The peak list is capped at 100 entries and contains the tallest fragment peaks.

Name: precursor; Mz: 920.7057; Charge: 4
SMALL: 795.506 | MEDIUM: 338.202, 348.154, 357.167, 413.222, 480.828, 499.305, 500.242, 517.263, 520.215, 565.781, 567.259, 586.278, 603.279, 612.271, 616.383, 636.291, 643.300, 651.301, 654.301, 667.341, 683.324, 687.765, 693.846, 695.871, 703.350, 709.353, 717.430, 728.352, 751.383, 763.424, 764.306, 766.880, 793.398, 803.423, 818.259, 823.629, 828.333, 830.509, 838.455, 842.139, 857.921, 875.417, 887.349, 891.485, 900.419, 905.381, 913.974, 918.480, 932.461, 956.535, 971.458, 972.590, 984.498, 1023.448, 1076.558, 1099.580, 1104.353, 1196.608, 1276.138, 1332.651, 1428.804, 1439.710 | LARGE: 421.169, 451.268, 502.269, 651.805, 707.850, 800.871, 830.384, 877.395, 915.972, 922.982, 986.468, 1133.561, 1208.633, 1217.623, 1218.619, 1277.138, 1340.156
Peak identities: b5-H2O 636.291 | b11++ 651.301 | b5 654.301 | y11++ 667.341 | b12++ 707.850 | b14++ 800.871 | b17++ 986.468 | y19++ 1133.561 | y10 1196.608 | y21++ 1218.619 | y22++ 1276.138 | y23++ 1340.156
Top candidate: HHELHFTVQDGIDAIEEVIYHVETYDVTTIR (0.90)
Modified residues: none; Theoretical neutral mass: 3678.7954 Da; Residues whose order the peaks leave open: H1-H5, F6-V8, D13-A14, I15-E17, V18-Y20, V22-R31

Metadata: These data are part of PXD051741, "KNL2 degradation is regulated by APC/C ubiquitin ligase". Species: Arabidopsis thaliana. Sample conditions: extract: IgG bead affinity purification, in-gel tryptic digest. Digestion was done with trypsin. Data were collected on maXis.